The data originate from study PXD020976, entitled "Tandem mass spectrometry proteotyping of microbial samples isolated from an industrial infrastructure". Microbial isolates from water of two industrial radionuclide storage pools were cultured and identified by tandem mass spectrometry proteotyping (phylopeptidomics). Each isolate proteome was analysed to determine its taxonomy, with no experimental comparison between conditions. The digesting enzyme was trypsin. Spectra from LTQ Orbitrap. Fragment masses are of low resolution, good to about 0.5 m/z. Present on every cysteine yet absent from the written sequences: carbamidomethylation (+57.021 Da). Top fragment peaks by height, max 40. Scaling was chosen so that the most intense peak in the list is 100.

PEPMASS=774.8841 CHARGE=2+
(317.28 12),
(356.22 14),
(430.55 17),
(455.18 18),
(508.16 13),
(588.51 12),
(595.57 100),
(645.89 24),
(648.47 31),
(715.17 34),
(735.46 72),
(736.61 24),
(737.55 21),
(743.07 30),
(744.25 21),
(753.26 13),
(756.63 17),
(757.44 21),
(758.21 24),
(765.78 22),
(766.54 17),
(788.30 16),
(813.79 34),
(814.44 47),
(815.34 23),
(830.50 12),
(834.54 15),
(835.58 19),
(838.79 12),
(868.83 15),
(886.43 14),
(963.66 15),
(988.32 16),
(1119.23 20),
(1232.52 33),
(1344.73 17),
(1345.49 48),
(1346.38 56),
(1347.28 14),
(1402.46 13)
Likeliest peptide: [Gln->pyro-Glu]-QFTPEEVSAM[Oxidation]ILGK
ID confidence: 0.99
PTMs: cyclisation to pyroglutamate on the N-terminus and oxidation on M10; Theoretical neutral mass: 1547.7541 Da; Mass error: -0.3 ppm; Backbone bonds with an ion: 10 of 13; Residues the ladder does not order: Q1-F2, P4-E5, A9-M10
Fragment ions:
(317.28 12) [y3],
(356.22 14) [?],
(430.55 17) [y4],
(455.18 18) [?],
(508.16 13) [?],
(588.51 12) [?],
(595.57 100) [y11 2+],
(645.89 24) [y12 2+],
(648.47 31) [y6],
(715.17 34) [b6],
(735.46 72) [y7],
(736.61 24) [y7 13C],
(737.55 21) [?],
(743.07 30) [?],
(744.25 21) [?],
(753.26 13) [?],
(756.63 17) [?],
(757.44 21) [?],
(758.21 24) [?],
(765.78 22) [precursor-H2O 2+],
(766.54 17) [?],
(788.30 16) [?],
(813.79 34) [?],
(814.44 47) [b7],
(815.34 23) [b7 13C],
(830.50 12) [?],
(834.54 15) [y8],
(835.58 19) [?],
(838.79 12) [?],
(868.83 15) [?],
(886.43 14) [?],
(963.66 15) [y9],
(988.32 16) [?],
(1119.23 20) [b10],
(1232.52 33) [b11],
(1344.73 17) [?],
(1345.49 48) [b12],
(1346.38 56) [?],
(1347.28 14) [?],
(1402.46 13) [b13]